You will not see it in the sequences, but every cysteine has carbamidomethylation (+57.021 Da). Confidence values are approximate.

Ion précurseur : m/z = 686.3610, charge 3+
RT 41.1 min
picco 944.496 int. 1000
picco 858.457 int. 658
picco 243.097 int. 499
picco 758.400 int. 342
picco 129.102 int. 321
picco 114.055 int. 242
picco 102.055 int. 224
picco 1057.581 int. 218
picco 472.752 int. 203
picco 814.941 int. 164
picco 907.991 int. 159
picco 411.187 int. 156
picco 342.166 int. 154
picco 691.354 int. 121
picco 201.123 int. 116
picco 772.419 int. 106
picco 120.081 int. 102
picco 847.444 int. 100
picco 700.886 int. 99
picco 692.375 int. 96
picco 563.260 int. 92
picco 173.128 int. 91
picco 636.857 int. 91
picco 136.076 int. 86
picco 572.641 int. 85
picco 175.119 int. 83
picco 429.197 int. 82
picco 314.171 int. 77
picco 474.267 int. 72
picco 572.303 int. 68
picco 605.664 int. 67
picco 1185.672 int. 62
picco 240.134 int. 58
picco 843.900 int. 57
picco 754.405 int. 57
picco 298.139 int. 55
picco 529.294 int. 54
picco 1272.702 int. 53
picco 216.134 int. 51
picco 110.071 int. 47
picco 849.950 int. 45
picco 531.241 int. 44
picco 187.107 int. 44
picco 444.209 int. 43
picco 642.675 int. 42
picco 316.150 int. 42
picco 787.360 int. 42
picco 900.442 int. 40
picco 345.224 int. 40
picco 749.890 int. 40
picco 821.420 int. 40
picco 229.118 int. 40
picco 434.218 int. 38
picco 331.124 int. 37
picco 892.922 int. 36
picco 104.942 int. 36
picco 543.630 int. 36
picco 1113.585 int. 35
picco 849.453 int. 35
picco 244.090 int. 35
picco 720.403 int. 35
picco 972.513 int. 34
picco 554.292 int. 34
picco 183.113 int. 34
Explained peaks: 102.055 [Imm-E] | 114.055 [b1] | 173.128 [int SI-CO] | 175.119 [y1] | 183.113 [int SI-H2O] | 187.107 [int VS] | 201.123 [int SI] | 216.134 [int SK] | 229.118 [int EV] | 243.097 [b2] | 244.090 [int DQ] | 298.139 [int EVS-H2O] | 314.171 [a3] | 316.150 [int EVS] | 331.124 [int DQS] | 342.166 [b3] | 411.187 [b4-H2O] | 429.197 [b4] | 434.218 [y3] | 444.209 [int SIDQ] | 472.752 [y8++] | 529.294 [y9++] | 563.260 [y4] | 572.641 [y15+++] | 605.664 [y16+++] | 636.857 [y11++] | 691.354 [y5] | 692.375 [y12-NH3++] | 700.886 [y12++] | 749.890 [y13-NH3++] | 758.400 [y13++] | 772.419 [y6-H2O] | 814.941 [y14++] | 847.444 [y7] | 849.453 [y15-H2O++] | 849.950 [y15-NH3++] | 858.457 [y15++] | 907.991 [y16++] | 944.496 [y8] | 972.513 [y17++] | 1057.581 [y9] | 1113.585 [b10] | 1185.672 [y10] | 1272.702 [y11]
Candidates, best first: {"[Acetyl]-AEVSIDQSKLPGVKEVCR": "almost certain, 99%"}
Elemental formula: C87H149N25O30S
Monoisotopic mass: 2056.0623 Da
Precursor mass error: -0.5 ppm
Backbone bonds with an ion: 15 of 17
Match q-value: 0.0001
Protein's organism: Homo sapiens
Order not fixed by the main ion series: G12-V13, V16-C17

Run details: Sample: Homo sapiens. Sample details: material: right atrium biopsy; clinical group: mitral valve regurgitation; fraction: 2. Digestion: trypsin. Note that the data were acquired on Q Exactive with HCD fragmentation.